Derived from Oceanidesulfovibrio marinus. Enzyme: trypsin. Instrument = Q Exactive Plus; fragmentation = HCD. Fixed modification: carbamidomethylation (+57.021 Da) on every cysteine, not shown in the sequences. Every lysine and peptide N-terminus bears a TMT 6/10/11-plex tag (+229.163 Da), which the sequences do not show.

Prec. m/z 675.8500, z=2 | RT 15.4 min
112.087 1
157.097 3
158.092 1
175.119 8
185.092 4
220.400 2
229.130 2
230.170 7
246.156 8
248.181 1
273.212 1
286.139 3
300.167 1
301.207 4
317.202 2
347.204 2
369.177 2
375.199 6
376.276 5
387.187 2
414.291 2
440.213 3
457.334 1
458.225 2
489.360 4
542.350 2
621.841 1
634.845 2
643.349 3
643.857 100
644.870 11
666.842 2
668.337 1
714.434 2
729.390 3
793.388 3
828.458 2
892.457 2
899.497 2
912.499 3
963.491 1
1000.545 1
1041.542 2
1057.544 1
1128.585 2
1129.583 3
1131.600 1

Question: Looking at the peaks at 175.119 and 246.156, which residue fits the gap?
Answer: A residue mass of 71.037, that of alanine (A), matches the observed gap of 71.037.

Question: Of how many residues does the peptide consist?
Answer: It contains 10 residues.

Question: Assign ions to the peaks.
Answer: 175.119 is y1, 246.156 is y2, 375.199 is y3, 301.207 is b1, 414.291 is b2, 542.350 is b3, 714.434 is b5, 158.092 is y1-NH3, 229.130 is y2-NH3, 912.499 is b7-CH4SO, 1041.542 is b8-CH4SO, 273.212 is a1, 666.842 is p-H2O²⁺, 112.087 is imm. R-NH3, 230.170 is intact tag

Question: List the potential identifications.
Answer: {"ALQTAM[Oxidation]DEAR": "very strong, 99%"}

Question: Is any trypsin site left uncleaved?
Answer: None were missed.